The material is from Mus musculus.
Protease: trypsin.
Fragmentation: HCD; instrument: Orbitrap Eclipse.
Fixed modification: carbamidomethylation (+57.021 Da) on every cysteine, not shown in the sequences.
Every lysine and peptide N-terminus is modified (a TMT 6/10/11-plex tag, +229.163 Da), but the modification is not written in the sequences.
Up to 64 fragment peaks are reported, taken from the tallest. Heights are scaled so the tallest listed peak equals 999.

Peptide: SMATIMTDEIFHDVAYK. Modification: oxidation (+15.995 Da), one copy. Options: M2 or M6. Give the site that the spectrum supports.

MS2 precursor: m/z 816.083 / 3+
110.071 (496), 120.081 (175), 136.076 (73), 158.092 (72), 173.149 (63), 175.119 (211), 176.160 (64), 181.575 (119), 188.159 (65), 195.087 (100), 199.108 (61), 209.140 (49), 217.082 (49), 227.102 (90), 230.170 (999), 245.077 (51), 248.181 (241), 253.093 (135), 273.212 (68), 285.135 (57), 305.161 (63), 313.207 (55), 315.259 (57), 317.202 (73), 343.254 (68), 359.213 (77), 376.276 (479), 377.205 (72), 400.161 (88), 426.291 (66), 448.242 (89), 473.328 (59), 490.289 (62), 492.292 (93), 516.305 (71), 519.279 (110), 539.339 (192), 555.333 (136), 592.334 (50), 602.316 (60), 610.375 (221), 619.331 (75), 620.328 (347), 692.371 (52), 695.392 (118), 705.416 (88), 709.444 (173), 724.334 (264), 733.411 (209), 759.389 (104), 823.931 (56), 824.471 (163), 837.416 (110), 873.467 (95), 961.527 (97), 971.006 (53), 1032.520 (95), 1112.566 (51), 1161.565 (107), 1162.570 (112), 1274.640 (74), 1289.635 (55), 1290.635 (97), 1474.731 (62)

The assignment to M6 agrees with b3 at 519.279, b4 at 620.328 and b5 at 733.411, while the assignment to M2 does not. The residue carrying it is M6: SMATIM[+15.9949]TDEIFHDVAYK.

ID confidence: very high, 99%
Peak identities: immonium H at 110.071 | immonium F at 120.081 | immonium Y at 136.076 | intact tag at 230.170 | b1 at 317.202 | y1 at 376.276 | int(FHD) at 400.161 | b2 at 448.242 | b3 at 519.279 | y2 at 539.339 | a4 at 592.334 | b4-H2O at 602.316 | y3 at 610.375 | b4 at 620.328 | a5 at 705.416 | y4 at 709.444 | b5 at 733.411 | y5 at 824.471 | y6 at 961.527 | b8-CH4SO at 1032.520 | b9-CH4SO at 1161.565 | b9-CH4SO isotope at 1162.570 | b10-CH4SO at 1274.640
Likely co-fragmented peptide: M[+15.9949]LEM[+15.9949]GITGPEGHVLSRPEELEAEAVFR, 4+, precursor 815.41. Ions: y1 at 175.119 | b2 at 490.289 | y4 at 492.292 | b3 at 619.331 | y6 at 692.371 | y11 at 1289.635